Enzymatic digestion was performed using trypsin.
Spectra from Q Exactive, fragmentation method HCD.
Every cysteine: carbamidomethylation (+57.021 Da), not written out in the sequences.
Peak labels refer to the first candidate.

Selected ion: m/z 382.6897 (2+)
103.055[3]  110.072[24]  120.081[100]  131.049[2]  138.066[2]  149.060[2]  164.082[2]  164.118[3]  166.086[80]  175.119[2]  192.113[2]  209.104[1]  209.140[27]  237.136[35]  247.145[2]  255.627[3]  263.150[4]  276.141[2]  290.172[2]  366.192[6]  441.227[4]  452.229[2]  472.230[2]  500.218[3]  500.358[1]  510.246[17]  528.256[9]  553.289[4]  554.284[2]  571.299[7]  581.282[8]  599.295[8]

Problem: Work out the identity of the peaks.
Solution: {"y1+": 166.086, "b2+": 237.136, "b4+": 441.227, "b5+": 528.256, "b6+": 599.295, "b3-H2O+": 366.192, "b5-H2O+": 510.246, "b5-H2O++": 255.627, "b6-H2O+": 581.282, "a2+": 209.140, "a6+": 571.299, "VF internal": 247.145, "immonium H": 110.072, "immonium F": 120.081}

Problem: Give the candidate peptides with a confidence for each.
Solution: HVFGSAF
Chance of being right: 95%
Not ruled out: none

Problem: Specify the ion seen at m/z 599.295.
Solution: m/z 599.295 is b6+: the first 6 residues (HVFGSA), charge 1+.